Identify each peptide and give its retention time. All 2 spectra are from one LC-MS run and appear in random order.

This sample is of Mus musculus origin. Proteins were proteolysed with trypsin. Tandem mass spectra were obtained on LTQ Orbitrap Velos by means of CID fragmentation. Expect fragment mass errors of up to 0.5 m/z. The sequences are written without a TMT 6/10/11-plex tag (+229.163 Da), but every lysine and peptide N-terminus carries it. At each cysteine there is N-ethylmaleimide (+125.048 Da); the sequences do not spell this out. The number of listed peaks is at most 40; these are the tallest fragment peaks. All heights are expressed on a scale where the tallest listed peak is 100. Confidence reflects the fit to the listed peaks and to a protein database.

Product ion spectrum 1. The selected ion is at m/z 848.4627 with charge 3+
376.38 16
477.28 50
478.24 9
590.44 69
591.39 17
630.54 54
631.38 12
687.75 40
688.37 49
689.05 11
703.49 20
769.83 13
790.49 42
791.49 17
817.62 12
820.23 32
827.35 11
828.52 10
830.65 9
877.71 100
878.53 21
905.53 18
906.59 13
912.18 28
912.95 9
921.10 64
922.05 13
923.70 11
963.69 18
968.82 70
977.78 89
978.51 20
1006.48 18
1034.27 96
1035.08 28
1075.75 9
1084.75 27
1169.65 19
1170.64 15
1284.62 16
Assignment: RAQIFPMADDYTDSLITK - confident, 99%
Fragment annotation: 376.38 (y1); 477.28 (y2); 478.24 (y2 M+1); 590.44 (y3); 591.39 (y3 M+1); 630.54 (b9++); 687.75 (b10++); 703.49 (y4); 769.83 (b11++); 790.49 (y5); 791.49 (y5 M+1); 820.23 (b12++); 877.71 (b13++); 905.53 (y6); 906.59 (y6 M+1); 921.10 (b14++); 923.70 (y14++); 977.78 (b15++); 1006.48 (y7); 1034.27 (b16++); 1075.75 (b17-H2O++); 1084.75 (b17++); 1169.65 (y8); 1170.64 (y8 M+1); 1284.62 (y9)
Retention time: 79.4 min

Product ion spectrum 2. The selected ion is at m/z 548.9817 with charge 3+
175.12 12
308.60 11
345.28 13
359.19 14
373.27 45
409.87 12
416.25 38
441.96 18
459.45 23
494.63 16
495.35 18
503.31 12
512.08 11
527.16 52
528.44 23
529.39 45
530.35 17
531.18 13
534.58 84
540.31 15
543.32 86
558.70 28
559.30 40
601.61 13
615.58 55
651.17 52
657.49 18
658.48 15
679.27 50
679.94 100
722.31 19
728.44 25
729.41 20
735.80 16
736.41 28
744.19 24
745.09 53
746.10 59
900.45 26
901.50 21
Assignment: TREETAAQLAGLR - confident, 99%
Fragment annotation: 175.12 (y1); 308.60 (b3++); 345.28 (y3); 373.27 (b4++); 416.25 (y4); 441.96 (y9-H2O++); 459.45 (b6++ or a2); 494.63 (b7++); 529.39 (y5); 530.35 (y5 M+1); 543.32 (p-H2O+++); 558.70 (b8++); 615.58 (b9++); 651.17 (b10++); 657.49 (y6); 679.27 (b11++); 728.44 (y7); 736.41 (b12++); 900.45 (y9)
Retention time: 22.9 min